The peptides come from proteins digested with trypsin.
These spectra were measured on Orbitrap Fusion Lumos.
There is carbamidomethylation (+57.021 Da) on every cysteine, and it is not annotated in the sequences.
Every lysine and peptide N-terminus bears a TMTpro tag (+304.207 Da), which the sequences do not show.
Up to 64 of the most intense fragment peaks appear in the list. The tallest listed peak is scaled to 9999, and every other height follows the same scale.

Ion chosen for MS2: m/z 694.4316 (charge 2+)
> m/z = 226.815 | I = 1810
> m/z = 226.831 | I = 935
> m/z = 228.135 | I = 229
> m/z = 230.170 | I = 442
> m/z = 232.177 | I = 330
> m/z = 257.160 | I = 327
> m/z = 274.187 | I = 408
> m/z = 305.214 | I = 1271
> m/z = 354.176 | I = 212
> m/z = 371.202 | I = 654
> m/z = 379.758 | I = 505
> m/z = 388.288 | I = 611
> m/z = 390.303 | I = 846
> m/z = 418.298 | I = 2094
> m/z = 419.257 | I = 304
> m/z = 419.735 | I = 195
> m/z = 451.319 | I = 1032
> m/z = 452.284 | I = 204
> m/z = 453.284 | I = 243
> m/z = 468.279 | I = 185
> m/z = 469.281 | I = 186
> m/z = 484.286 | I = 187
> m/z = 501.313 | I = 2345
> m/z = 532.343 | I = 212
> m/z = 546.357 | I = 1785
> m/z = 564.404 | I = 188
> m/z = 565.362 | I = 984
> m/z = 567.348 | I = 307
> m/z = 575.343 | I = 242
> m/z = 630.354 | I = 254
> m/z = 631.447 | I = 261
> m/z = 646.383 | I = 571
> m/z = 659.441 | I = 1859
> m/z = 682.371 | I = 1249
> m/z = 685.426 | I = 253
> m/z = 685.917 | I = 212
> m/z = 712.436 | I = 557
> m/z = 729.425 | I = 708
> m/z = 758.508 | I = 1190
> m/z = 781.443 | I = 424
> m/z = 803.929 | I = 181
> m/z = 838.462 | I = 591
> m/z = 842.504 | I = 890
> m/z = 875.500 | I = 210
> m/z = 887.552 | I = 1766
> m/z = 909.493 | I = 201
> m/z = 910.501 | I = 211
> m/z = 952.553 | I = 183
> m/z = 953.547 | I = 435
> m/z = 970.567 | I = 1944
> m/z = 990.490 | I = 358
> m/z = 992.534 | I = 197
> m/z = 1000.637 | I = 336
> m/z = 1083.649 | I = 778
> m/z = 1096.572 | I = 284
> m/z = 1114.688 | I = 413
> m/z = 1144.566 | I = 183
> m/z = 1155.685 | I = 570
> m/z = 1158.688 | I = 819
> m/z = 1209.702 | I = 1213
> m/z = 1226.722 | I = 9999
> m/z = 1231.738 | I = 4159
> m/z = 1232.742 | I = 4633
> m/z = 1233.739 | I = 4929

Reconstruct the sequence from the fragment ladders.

Charge 2+ and m/z 694.4316 put the neutral mass of the precursor at 1386.849 Da.

y series, read from the C-terminus, beginning at water plus a proton (19.018):
y2 274.187: +255.169 = a gap that could be R + V
y4 501.313: +227.126 = a gap that could be A + R, or L/I + N, or Q + V
y5 630.354: +129.041 = E
y6 729.425: +99.071 = V
y7 842.504: +113.079 = L/I
y8 970.567: +128.063 = Q
Subtract the last y ion from the whole peptide (MH+): 417.29 = L/I with the terminal +304.21

b-ion series, N-terminus onward, starting at 1.007 (a proton):
b1 418.298: +417.291 = L/I with the terminal +304.21
b2 546.357: +128.059 = Q
b3 659.441: +113.084 = L/I
b4 758.508: +99.067 = V
b5 887.552: +129.044 = E
b6 1000.637: +113.085 = L/I
b7 1114.688: +114.051 = N
Last b ion to whole peptide (MH+, less water): 255.16 = a gap that could be R + V

Result: LQLVELN{255.169}, incomplete where a mass is shown. Each L may be isoleucine.

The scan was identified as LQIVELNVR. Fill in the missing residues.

VR accounts for the 255.169 gap (calc. 255.170).
Its calculated mass is 1386.852 Da, and the precursor gives 1386.849.

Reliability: 99%
Ion assignments: 274.187 = y2, 501.313 = y4, 630.354 = y5, 729.425 = y6, 842.504 = y7, 970.567 = y8, 418.298 = b1, 546.357 = b2, 659.441 = b3, 758.508 = b4, 887.552 = b5, 1000.637 = b6, 1114.688 = b7, 257.160 = y2-NH3, 371.202 = y3-NH3, 484.286 = y4-NH3, 952.553 = y8-H2O, 953.547 = y8-NH3, 390.303 = a1, 631.447 = a3, 685.426 = precursor-H2O 2+, 685.917 = precursor-NH3 2+, 305.214 = tag ion